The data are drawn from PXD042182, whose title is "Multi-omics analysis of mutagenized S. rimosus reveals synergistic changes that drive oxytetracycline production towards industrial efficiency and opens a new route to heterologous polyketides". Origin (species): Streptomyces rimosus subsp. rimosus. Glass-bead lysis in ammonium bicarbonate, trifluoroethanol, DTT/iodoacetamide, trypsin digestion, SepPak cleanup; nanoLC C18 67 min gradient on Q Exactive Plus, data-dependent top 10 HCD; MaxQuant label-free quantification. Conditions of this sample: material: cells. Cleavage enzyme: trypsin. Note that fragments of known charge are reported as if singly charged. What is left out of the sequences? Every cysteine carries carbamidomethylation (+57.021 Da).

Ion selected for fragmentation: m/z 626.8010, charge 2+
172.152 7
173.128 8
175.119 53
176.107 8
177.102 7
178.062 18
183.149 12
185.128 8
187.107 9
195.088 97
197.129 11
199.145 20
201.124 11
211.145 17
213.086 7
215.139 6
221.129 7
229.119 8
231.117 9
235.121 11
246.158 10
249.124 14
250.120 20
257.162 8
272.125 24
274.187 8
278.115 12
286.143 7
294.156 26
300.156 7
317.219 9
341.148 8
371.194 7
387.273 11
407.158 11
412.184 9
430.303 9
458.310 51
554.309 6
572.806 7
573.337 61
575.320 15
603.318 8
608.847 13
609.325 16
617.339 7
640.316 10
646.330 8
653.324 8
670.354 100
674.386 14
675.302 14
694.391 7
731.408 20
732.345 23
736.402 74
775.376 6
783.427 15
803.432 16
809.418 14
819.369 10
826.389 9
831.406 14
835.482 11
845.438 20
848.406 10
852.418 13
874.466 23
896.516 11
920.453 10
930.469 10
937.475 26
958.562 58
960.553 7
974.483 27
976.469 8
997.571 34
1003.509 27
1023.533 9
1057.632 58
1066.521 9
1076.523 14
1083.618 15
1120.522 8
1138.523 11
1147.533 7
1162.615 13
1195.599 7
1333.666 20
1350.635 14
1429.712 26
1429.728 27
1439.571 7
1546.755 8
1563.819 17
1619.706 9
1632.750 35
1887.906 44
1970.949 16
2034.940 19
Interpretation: WEQDGTLTFR
Confidence: 0.90
Precursor error: -0.8 ppm
Intensity explained: 7%
Source protein: Succinate dehydrogenase iron-sulfur subunit (sdhB, A0ABY3YZP7)
Residues: 65-74
Protein's organism: Streptomyces rimosus
Peak labels:
ion	m/z
y1	175.119
y6	694.391
y7	809.418
y8-NH3	920.453
y8	937.475
y9	1066.521